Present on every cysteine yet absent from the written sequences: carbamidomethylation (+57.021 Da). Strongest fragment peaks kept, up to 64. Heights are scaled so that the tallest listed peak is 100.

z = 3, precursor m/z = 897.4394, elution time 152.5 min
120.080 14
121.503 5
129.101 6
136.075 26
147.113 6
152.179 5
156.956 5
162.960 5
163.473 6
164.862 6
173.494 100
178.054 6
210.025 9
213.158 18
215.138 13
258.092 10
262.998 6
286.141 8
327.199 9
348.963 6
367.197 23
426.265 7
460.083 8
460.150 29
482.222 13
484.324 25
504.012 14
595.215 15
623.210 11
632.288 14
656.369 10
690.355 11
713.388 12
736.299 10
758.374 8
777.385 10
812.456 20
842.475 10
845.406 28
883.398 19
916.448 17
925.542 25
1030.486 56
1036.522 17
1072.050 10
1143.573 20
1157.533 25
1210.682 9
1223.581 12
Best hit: VILSQVDGIPCSDYINASYIDGYK (high, 90%)
Modifications: only the fixed ones
Chemical formula: C120H184N28O40S
Matched intensity: 44%
Bond coverage: 11 of 23
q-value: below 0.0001
Protein's organism: Mus musculus
Measured neutral mass: 2689.296 Da
Order taken from the database: V1-I2, L3-G8, P10-Y14, Y19-I20, G22-Y23
Annotation: [(147.113, "y1"), (367.197, "y3"), (482.222, "y4"), (758.374, "y6"), (845.406, "y7"), (916.448, "y8"), (1030.486, "y9"), (1143.573, "y10"), (883.398, "y15²⁺"), (213.158, "b2"), (812.456, "b8"), (925.542, "b9"), (129.101, "y1-H2O"), (286.141, "int. DGI"), (460.150, "int. PCSD"), (736.299, "int. PCSDYI"), (136.075, "imm Y")]

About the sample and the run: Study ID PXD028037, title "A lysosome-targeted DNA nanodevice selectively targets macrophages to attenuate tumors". Origin (species): Mus musculus. Protein digestion was performed with trypsin. The peptide ions were fragmented by HCD; the mass spectrometer was Orbitrap Fusion Lumos.